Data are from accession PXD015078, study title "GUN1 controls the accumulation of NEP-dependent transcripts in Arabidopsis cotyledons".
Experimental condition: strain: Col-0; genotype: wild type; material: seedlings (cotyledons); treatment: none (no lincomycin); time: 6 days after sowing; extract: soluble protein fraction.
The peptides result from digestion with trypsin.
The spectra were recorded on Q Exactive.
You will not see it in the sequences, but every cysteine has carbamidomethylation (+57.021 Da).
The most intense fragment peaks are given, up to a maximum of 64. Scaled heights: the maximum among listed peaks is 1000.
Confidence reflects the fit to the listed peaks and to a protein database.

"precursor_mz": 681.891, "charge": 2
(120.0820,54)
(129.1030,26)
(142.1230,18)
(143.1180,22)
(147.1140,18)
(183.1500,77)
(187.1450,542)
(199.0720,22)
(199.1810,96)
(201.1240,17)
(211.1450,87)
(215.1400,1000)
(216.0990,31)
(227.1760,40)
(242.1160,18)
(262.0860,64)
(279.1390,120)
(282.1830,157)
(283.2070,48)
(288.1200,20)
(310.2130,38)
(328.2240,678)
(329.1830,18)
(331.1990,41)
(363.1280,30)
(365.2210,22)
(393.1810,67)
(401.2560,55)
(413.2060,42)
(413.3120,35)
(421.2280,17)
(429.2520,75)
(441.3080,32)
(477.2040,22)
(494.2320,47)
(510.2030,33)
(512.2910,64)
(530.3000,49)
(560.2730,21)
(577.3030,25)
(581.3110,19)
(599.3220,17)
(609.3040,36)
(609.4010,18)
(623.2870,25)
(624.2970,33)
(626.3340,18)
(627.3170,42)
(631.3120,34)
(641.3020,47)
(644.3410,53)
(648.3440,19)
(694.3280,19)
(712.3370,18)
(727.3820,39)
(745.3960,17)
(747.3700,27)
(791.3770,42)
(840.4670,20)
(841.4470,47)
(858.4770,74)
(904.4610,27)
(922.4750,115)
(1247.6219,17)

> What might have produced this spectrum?
TILIPLAFTNM[Oxidation]L
Chance of being right: 99%

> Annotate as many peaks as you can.
ion	m/z
immonium F	120.0820
int IP-CO	183.1500
a2+	187.1450
int IL-CO	199.1810
int IP	211.1450
b2+	215.1400
int TN	216.0990
int IL	227.1760
int NM[Oxidation]	262.0860
y2+	279.1390
int PLA	282.1830
b3-H2O+	310.2130
b3+	328.2240
y3-CH4SO+	329.1830
y3+	393.1810
a4+	413.3120
int PLAF	429.2520
b4+	441.3080
y4-NH3+	477.2040
y4+	494.2320
int FTNM[Oxidation]	510.2030
int PLAFT	530.3000
y5-CH4SO+	577.3030
y5-H2O+	623.2870
y5+	641.3020
int PLAFTN	644.3410
y6-H2O+	694.3280
y6+	712.3370
y8-CH4SO+	858.4770
y8-H2O+	904.4610
y8+	922.4750

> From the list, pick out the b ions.
b2, b3 and b4.

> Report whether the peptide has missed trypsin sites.
The peptide contains none.

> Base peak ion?
The ion b2+ gives the peak at m/z 215.1400; it corresponds to the first 2 residues (TI), charge 1+.